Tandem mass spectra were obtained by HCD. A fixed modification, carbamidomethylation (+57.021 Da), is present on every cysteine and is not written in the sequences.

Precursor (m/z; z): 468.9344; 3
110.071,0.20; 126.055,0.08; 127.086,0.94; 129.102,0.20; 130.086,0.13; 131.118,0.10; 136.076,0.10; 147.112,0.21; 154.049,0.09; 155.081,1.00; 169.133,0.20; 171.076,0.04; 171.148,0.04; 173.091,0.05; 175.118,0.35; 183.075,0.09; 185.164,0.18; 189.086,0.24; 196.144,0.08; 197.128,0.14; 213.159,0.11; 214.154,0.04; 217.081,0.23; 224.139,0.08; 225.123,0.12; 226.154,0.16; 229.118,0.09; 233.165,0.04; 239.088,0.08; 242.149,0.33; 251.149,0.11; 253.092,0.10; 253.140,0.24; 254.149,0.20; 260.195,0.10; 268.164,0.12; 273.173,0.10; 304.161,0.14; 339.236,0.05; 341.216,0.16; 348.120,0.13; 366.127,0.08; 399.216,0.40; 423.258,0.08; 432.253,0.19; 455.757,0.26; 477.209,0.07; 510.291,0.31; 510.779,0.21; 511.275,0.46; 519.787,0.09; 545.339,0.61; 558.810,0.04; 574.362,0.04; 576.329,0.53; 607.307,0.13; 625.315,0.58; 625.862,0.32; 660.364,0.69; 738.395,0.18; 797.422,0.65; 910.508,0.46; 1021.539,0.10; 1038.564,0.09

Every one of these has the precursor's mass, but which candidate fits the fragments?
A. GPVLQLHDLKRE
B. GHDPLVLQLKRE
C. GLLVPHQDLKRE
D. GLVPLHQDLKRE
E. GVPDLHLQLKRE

Answer: A
The counts of b and y ions that match are 15 for A, 4 for B, 5 for C, 7 for D and 6 for E.

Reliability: firm
Labelled peaks: 110.071 [immonium H] | 127.086 [a2] | 155.081 [b2] | 169.133 [int. PV-CO] | 185.164 [int. VL-CO] | 197.128 [int. PV] | 213.159 [int. VL] | 214.154 [int. LQ-CO] | 226.154 [a3] | 229.118 [int. DL] | 242.149 [int. LQ] | 251.149 [int. LH] | 253.092 [int. HD] | 254.149 [b3] | 273.173 [y4^2] | 304.161 [y2] | 341.216 [int. VLQ] | 399.216 [y6^2] | 432.253 [y3] | 455.757 [y7^2] | 510.779 [y8-H2O^2] | 511.275 [y8-NH3^2] | 519.787 [y8^2] | 545.339 [y4] | 576.329 [y9^2] | 625.862 [y10^2] | 660.364 [y5] | 797.422 [y6] | 910.508 [y7] | 1021.539 [y8-NH3] | 1038.564 [y8]